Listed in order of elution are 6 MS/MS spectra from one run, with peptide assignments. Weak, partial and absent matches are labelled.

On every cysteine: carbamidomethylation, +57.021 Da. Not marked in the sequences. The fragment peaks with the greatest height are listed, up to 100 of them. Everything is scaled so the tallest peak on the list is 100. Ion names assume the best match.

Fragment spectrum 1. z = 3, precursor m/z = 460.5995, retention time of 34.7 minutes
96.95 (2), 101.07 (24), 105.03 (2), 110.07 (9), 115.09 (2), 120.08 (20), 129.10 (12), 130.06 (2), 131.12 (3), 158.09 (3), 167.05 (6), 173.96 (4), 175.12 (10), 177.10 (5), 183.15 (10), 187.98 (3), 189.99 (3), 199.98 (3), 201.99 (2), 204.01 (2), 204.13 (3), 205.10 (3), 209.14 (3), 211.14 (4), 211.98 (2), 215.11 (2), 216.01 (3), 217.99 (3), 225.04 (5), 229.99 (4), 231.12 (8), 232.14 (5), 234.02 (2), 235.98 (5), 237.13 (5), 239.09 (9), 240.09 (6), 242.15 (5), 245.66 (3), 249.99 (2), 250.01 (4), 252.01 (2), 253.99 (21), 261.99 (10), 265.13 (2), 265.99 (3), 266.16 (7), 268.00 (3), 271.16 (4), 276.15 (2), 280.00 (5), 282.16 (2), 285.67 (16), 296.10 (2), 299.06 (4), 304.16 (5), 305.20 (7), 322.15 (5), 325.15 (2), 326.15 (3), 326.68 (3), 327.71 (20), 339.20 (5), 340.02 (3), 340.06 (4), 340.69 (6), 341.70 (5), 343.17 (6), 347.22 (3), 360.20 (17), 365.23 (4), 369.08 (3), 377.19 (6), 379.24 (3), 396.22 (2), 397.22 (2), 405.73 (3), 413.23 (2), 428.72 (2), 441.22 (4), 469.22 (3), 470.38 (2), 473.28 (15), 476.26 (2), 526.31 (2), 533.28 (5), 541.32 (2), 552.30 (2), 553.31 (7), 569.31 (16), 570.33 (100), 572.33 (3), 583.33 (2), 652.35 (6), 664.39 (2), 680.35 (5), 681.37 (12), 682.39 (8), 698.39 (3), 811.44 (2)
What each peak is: 175.12 y1; 232.14 y2; 360.20 y3; 473.28 y4; 570.33 y5; 285.67 y5(2+); 698.39 y6; 266.16 b2; 365.23 b3; 569.31 b5; 341.70 b6(2+); 405.73 b7(2+); 158.09 y1-17; 215.11 y2-17; 343.17 y3-17; 553.31 y5-17; 681.37 y6-17; 347.22 b3-18; 664.39 b6-18; 397.22 b7-17(2+); 541.32 a5; 177.10 internal GF-28; 183.15 internal PL-28; 205.10 internal GF; 209.14 internal HV-28; 211.14 internal PL; 237.13 internal HV; 242.15 internal LQ; 304.16 internal VGF; 339.20 internal LQP; 396.22 internal PLQG; 441.22 internal HVGF; 101.07 imm Q; 110.07 imm H; 120.08 imm F
Sequence: KHVGFLQPLQGR [0.99]

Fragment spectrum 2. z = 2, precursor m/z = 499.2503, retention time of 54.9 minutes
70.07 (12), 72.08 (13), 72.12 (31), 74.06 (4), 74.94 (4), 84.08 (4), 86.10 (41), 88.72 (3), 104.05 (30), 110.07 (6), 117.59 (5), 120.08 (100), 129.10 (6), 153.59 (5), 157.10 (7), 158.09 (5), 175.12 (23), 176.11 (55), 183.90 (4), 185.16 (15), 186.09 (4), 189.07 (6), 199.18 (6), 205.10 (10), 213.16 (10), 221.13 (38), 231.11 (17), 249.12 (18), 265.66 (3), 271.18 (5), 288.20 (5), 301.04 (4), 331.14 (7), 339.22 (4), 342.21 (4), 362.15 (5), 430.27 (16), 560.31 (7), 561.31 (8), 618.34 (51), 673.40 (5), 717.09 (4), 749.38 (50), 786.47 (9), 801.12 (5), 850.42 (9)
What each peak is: 175.12 y1; 288.20 y2; 430.27 y4; 561.31 y5; 618.34 y6; 749.38 y7; 850.42 y8; 249.12 b2; 158.09 y1-17; 271.18 y2-17; 231.11 b2-18; 362.15 b3-18; 221.13 a2; 189.07 internal MG; 331.14 internal GMAA; 74.06 imm T; 86.10 imm L/I; 104.05 imm M; 120.08 imm F
Sequence: FTMGMAALR [0.99]

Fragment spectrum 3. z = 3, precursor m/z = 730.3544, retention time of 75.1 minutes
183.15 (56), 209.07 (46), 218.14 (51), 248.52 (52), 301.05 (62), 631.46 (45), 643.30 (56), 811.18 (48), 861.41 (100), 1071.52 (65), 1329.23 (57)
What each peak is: 643.30 y5; 861.41 y7; 1071.52 y9
Sequence: QLHAYVDSGFPLFAAMHER [0.60]

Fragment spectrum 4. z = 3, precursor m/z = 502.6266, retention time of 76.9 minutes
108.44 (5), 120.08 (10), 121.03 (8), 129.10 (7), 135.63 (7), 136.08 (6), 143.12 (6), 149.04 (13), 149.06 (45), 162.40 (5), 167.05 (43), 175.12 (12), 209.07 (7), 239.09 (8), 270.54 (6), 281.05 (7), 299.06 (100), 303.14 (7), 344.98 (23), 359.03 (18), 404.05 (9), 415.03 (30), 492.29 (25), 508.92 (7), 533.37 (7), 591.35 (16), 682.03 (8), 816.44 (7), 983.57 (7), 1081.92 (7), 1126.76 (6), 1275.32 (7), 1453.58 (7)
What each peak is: 175.12 y1; 492.29 y4; 591.35 y5; 816.44 b8; 120.08 imm F
Sequence: SKTIALSDVVAVFR [0.90]

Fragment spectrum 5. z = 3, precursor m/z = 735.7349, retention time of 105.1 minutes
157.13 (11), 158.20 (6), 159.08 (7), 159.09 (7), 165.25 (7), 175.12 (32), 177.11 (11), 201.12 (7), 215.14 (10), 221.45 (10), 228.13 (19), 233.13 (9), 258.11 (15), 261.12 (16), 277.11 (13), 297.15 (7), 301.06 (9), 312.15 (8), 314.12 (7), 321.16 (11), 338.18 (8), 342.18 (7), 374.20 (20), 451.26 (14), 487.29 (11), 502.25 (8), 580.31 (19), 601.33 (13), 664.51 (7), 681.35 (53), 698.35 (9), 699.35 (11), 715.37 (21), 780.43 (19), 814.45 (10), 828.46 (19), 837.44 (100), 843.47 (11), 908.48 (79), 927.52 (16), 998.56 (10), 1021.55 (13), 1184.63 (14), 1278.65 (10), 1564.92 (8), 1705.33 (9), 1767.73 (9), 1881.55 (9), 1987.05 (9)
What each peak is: 175.12 y1; 338.18 y2; 451.26 y3; 580.31 y4; 681.35 y5; 780.43 y6; 837.44 y7; 908.48 y8; 1278.65 y12; 228.13 b3; 342.18 b4; 715.37 b7; 828.46 b8; 927.52 b9; 998.56 b10; 1184.63 b12; 321.16 y2-17; 698.35 b7-17; 201.12 internal VT; 233.13 internal PY-28; 258.11 internal AAD; 261.12 internal PY; 374.20 internal PYL; 487.29 internal PYLL
Sequence: GGINPYLLVAADIAGVTEIYR [0.99]

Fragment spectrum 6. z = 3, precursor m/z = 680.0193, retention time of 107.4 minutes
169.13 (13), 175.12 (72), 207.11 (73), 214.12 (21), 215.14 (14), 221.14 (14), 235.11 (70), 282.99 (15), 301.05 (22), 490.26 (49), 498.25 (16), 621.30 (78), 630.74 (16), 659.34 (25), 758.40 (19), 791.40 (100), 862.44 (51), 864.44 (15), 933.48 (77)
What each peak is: 175.12 y1; 490.26 y4; 621.30 y5; 791.40 y7; 862.44 y8; 933.48 y9; 235.11 b2; 659.34 b6-18; 758.40 b7-18; 207.11 a2; 215.14 internal TI
Sequence: AYIETVVDTIAAGLMSIDR [0.90]

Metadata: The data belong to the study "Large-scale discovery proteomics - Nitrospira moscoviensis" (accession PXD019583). Organism of origin: Nitrospira moscoviensis. Recorded for this sample: run type: fraction series; strain: M-1; genome: NZ_CP011801.1; material: cells; medium: NOB mineral salts medium with nitrite; setting: membrane bioreactor, steady state; extract: soluble protein fraction, high pH reversed-phase fractionated; fraction: high pH fraction 7. Proteolytic enzyme: trypsin. For these measurements the instrument was Q Exactive.